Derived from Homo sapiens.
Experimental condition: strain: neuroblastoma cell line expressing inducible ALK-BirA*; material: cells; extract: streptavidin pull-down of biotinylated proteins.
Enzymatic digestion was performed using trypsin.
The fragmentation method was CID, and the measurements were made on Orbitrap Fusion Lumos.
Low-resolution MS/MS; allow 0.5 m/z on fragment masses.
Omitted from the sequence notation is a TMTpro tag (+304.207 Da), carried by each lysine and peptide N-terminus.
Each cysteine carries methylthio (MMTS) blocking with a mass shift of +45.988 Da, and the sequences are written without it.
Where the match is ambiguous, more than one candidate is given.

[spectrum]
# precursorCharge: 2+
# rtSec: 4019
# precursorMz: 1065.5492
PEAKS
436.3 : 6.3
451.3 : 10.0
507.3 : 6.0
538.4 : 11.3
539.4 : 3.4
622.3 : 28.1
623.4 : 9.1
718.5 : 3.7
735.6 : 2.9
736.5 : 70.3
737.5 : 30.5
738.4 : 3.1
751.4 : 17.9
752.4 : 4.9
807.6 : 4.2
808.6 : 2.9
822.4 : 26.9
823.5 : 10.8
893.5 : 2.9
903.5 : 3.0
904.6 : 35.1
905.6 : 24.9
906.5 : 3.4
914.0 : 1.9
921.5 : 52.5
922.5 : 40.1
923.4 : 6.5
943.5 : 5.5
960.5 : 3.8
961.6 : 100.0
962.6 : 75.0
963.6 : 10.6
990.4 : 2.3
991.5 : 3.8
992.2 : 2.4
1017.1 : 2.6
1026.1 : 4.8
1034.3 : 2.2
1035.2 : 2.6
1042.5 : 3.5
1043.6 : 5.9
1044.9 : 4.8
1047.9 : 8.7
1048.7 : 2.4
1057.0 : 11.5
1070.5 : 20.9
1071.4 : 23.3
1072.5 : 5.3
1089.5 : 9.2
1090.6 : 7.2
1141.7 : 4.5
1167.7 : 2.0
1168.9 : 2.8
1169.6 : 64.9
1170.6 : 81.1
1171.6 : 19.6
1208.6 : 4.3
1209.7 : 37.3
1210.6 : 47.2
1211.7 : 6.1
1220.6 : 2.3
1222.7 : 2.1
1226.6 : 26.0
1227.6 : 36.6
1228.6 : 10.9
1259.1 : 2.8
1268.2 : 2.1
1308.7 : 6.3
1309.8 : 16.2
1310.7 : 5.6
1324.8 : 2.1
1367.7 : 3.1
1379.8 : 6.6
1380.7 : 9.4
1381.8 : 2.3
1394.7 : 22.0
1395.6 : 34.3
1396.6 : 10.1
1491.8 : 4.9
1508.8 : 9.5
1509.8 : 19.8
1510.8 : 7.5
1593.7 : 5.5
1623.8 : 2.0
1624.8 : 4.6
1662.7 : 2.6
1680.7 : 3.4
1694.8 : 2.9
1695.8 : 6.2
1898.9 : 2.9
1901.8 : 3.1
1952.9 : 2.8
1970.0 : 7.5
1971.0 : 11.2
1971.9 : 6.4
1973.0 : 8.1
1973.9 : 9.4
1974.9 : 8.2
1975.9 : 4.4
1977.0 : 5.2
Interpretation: MADEAVCVGPAPTSK (99%)
Molecular formula: C78[13C]14H154N18[15N]4O28S3
Calculated monoisotopic mass: 2129.0816 Da
Error: +1.0 ppm
Protein match: Propionyl-CoA carboxylase alpha chain, mitochondrial (PCCA, P05165)
Protein's organism: Homo sapiens
Precursor neutral mass: 2129.084 Da
Order taken from the database: P12-T13
Matched peaks:
- 436.3: b1
- 451.3: y1
- 507.3: b2
- 538.4: y2
- 539.4: y2 13C
- 622.3: b3
- 623.4: b3 13C
- 718.5: y4-H2O
- 736.5: y4
- 737.5: y4 13C
- 751.4: b4
- 752.4: b4 13C
- 807.6: y5
- 822.4: b5
- 823.5: b5 13C
- 893.5: a6
- 903.5: b6-H2O
- 904.6: y6
- 905.6: y6 13C
- 921.5: b6
- 943.5: y7-H2O
- 961.6: y7
- 962.6: y7 13C
- 1042.5: a7
- 1043.6: y8-NH3
- 1070.5: b7
- 1169.6: b8
- 1208.6: b9-H2O
- 1209.7: y9
- 1226.6: b9
- 1308.7: y10
- 1379.8: y11
- 1394.7: b11
- 1508.8: y12
- 1623.8: y13
- 1694.8: y14